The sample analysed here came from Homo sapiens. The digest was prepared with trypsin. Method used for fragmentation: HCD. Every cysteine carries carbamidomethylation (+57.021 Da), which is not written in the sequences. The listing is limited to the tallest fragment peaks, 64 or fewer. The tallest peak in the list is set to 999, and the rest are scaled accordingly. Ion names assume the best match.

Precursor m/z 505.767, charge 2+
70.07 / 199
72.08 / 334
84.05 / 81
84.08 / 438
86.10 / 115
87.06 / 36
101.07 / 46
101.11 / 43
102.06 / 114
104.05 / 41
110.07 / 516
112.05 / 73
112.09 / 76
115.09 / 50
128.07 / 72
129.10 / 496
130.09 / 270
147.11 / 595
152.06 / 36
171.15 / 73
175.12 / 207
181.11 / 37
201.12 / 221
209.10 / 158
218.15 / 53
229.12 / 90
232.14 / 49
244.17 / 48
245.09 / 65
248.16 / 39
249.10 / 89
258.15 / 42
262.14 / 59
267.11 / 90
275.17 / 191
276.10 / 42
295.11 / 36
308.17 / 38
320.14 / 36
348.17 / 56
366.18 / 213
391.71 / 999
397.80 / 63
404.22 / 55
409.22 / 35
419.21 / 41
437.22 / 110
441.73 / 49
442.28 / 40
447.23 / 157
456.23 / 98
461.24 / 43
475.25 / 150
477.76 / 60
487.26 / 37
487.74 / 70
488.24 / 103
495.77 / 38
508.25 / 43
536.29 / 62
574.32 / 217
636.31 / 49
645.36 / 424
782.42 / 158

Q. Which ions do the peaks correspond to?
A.
72.08,immonium V
84.05,immonium E-H2O
84.08,immonium K-NH3
101.11,immonium K
102.06,immonium E
110.07,immonium H
129.10,y1-H2O
130.09,y1-NH3
147.11,y1
181.11,internal HA-CO
201.12,a2
209.10,internal HA
218.15,y2
229.12,b2
249.10,internal EH-H2O
258.15,y3-NH3
267.11,internal EH
275.17,y3
308.17,internal HAV
348.17,b3-H2O
366.18,b3
391.71,y8 2+
404.22,y4
419.21,b4-H2O
437.22,b4
447.23,y9-H2O 2+
456.23,y9 2+
475.25,y5
536.29,b5
574.32,y6
645.36,y7
782.42,y8

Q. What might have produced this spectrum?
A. VEHAVAEGAK
Confidence in the match: very strong, 99%

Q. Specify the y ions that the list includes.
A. y1, y2, y3, y4, y5, y6, y7, y8 and y9.

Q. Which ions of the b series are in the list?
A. b2, b3, b4 and b5.

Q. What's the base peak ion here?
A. Identity of m/z 391.71: y8 2+ - the last 8 residues (HAVAEGAK), charge 2+.

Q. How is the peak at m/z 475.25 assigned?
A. The peak at m/z 475.25 comes from y5, that is, the last 5 residues (AEGAK), charge 1+.